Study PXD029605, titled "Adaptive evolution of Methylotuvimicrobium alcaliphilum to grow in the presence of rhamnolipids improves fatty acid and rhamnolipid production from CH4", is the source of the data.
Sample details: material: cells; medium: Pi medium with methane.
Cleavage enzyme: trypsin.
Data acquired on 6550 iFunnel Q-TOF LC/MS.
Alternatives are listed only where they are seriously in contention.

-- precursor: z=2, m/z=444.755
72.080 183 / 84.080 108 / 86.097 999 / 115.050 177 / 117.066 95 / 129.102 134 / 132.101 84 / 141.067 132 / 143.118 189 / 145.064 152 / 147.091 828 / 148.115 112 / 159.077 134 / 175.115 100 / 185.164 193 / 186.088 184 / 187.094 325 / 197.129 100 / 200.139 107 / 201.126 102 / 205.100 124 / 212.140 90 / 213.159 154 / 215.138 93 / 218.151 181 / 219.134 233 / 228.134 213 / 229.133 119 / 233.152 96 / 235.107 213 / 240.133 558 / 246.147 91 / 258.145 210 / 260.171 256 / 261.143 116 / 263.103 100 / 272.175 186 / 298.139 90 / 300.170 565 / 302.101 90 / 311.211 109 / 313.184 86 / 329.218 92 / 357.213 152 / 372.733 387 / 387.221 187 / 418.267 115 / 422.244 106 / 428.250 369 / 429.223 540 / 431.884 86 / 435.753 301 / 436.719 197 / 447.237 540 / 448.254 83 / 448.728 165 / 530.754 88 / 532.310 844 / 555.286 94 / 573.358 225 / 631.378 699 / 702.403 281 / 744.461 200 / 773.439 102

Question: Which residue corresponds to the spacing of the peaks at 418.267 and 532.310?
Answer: Here the gap is 114.043, a match for asparagine (N) with its residue mass of 114.043.

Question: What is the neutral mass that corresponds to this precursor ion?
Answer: 887.495 Da, calculated as (m/z − 1.00728) × 2.

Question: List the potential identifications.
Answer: GSLVNGTIK
Posterior probability: 0.90

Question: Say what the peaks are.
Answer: 72.080 immonium V; 84.080 immonium K-17; 86.097 immonium L/I; 117.066 a2; 129.102 y1-18; 201.126 y4-17(2+); 240.133 b3-18; 258.145 b3; 329.218 a4; 357.213 b4; 372.733 y7(2+); 418.267 y4; 435.753 precursor-18(2+); 532.310 y5; 631.378 y6; 744.461 y7
Likely interfering peptide: GGAEELIAK (2+, m/z 444.25): 115.050 b2; 186.088 b3; 218.151 y2; 573.358 y5; 702.403 y6; 773.439 y7